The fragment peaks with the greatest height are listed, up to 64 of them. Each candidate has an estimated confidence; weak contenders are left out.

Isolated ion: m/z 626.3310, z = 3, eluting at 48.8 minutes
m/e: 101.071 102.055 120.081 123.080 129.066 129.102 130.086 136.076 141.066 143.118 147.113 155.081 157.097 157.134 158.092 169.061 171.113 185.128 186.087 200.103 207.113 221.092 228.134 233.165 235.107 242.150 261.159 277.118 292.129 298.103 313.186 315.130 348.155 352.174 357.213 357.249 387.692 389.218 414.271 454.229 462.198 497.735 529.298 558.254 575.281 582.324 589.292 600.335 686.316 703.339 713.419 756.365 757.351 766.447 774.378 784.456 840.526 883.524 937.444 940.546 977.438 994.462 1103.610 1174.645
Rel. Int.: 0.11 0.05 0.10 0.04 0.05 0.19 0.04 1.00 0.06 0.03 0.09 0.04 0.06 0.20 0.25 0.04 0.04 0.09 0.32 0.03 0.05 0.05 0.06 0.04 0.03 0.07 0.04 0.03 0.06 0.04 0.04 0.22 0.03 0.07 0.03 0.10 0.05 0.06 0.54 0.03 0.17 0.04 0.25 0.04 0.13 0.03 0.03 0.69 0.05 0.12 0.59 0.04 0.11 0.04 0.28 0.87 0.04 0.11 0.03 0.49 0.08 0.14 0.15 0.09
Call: NAEFLQAYGVAIADGPLK
Match probability: 99%
Competing matches: none in contention
Modified residues: none; Theoretical neutral mass: 1875.9731 Da; Mass error: -1.0 ppm; Share of listed intensity explained: 96%; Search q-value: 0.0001
Matched peaks:
* 136.076 = immonium Y
* 784.456 = y8
* 600.335 = y6
* 713.419 = y7
* 414.271 = y4
* 940.546 = y10
* 186.087 = b2
* 774.378 = b7
* 158.092 = a2
* 529.298 = y5
* 315.130 = b3
* 157.134 = int(AI-CO)
* 129.102 = y1-H2O
* 462.198 = b4
* 1103.610 = y11
* 994.462 = b9
* 575.281 = b5
* 703.339 = b6
* 883.524 = y9
* 757.351 = b7-NH3
* 101.071 = immonium Q
* 357.249 = y3
* 120.081 = immonium F
* 147.113 = y1
* 185.128 = int(AI)
* 1174.645 = y12
* 977.438 = b9-NH3
* 242.150 = int(LQ)
* 389.218 = int(FLQ)
* 292.129 = int(AYG)
* 228.134 = int(GVA)
* 157.097 = int(GV)
* 207.113 = int(AY-CO)
* 102.055 = immonium E
* 221.092 = int(YG)
* 686.316 = b6-NH3
* 298.103 = b3-NH3
* 155.081 = int(GP)
* 169.061 = b2-NH3
* 766.447 = y8-H2O
* 313.186 = int(LQA)
* 558.254 = b5-NH3
* 171.113 = int(VA)
* 756.365 = b7-H2O
* 130.086 = y1-NH3
* 233.165 = int(FL-CO)
* 261.159 = int(FL)
* 143.118 = int(VA-CO)
* 937.444 = b8
* 582.324 = y6-H2O
* 277.118 = int(EF)
* 348.155 = int(AEF)
* 357.213 = y7^2
* 235.107 = int(AY)
* 200.103 = int(QA)

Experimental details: For digestion, trypsin was used. MS instrument: Orbitrap Exploris 480 | fragmentation: HCD.